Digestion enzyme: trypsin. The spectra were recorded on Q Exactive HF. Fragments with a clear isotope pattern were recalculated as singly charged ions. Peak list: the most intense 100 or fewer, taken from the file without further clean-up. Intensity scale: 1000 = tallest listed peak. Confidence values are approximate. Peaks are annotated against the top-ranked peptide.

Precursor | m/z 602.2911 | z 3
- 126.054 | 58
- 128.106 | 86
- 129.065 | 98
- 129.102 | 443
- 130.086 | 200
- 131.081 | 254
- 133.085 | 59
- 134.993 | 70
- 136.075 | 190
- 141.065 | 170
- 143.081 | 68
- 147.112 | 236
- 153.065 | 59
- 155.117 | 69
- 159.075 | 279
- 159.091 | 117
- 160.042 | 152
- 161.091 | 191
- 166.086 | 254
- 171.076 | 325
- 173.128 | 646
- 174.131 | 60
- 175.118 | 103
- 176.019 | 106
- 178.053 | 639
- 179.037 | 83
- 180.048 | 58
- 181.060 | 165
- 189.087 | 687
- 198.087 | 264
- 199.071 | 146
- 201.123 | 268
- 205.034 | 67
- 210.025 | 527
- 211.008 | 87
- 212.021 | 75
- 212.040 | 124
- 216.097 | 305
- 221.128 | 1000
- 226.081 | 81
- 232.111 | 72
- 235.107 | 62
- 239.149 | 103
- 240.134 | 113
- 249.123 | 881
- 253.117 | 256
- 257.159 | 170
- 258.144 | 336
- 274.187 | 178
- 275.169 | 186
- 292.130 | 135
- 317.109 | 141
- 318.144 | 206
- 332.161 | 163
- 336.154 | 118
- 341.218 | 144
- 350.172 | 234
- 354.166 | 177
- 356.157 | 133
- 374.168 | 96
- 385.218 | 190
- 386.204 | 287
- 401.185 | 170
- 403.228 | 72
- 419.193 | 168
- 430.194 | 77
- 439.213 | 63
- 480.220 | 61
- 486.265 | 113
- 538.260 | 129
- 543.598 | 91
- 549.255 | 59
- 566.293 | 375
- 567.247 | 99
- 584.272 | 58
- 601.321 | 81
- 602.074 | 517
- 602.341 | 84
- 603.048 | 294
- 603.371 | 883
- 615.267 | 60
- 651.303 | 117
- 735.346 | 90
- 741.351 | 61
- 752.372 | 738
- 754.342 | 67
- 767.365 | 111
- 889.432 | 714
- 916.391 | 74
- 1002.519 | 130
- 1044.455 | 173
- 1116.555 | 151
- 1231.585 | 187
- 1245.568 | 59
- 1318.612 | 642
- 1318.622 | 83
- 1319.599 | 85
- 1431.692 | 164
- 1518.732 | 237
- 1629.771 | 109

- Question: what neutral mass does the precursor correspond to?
  Applying (m/z − 1.00728) × 3 yields 1803.851 Da.

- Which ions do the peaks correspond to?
  752.372 = y5+ | 889.432 = y6+ | 129.102 = y1-H2O+ | 566.293 = y4+ | 258.144 = y2-NH3+ | 386.204 = y3-NH3+ | 159.075 = b2+ | 131.081 = a2+ | 1518.732 = y12+ | 147.112 = y1+ | 130.086 = y1-NH3+ | 136.075 = imm Y | 385.218 = y3-H2O+ | 1231.585 = y9+ | 275.169 = y2+ | 141.065 = b2-H2O+ | 257.159 = y2-H2O+ | 1431.692 = y11+ | 1116.555 = y8+ | 317.109 = SN[Deamidated]N internal | 356.157 = b4-H2O+ | 1002.519 = y7+ | 159.091 = imm W | 651.303 = y10-NH3++ | 1629.771 = y13-NH3+ | 374.168 = b4+ | 735.346 = y5-NH3+ | 1318.622 = y10+ | 430.194 = ISN[Deamidated]N internal | 403.228 = y3+ | 480.220 = N[Deamidated]NLH internal | 615.267 = HWYQ internal

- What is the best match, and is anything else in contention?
  ASQSISN[Deamidated]NLHWYQQK
ID confidence: 90%
Also possible: ASQSISNN[Deamidated]LHWYQQK 5%
The site of the modification is ambiguous.

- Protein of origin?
  Immunoglobulin kappa chain variable 5-43 (Igkv5-43, A0A0B4J1J2), residues 45 to 59.

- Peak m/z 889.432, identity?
  m/z 889.432, ion y6+, the last 6 residues (HWYQQK), charge 1+.

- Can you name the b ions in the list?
  b2 and b4.

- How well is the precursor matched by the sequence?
  The deviation from the calculated m/z of 602.2919 is -1.4 ppm.